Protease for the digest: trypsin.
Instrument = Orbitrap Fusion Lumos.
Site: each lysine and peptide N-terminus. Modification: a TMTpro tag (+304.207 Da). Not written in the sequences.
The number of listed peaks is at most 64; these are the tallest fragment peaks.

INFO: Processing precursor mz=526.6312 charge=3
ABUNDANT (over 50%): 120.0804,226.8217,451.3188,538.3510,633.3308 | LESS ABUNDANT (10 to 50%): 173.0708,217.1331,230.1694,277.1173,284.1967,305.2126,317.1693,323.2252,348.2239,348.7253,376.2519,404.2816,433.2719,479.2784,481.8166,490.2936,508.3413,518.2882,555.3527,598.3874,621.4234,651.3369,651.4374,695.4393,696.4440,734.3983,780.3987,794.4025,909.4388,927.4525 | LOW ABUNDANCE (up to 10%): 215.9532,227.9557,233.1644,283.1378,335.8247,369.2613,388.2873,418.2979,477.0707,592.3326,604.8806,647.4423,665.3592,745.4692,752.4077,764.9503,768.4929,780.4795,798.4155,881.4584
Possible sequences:
1. AGW[Dioxidation]FELSK (confidence 0.90)
Elemental formula: C61[13C]14H114N12[15N]4O20
Precursor mass error: -1.8 ppm
Intensity explained: 47%
Backbone bonds with an ion: 7 of 7
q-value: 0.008
Neutral mass: 1576.872 Da
Assigned peaks:
- 120.0804: imm. F
- 277.1173: int. FE
- 305.2126: tag ion
- 376.2519: b1
- 433.2719: b2
- 451.3188: y1
- 538.3510: y2
- 633.3308: b3-H2O
- 651.3369: b3
- 651.4374: y3
- 780.3987: b4-H2O
- 780.4795: y4
- 798.4155: b4
- 909.4388: b5-H2O
- 927.4525: b5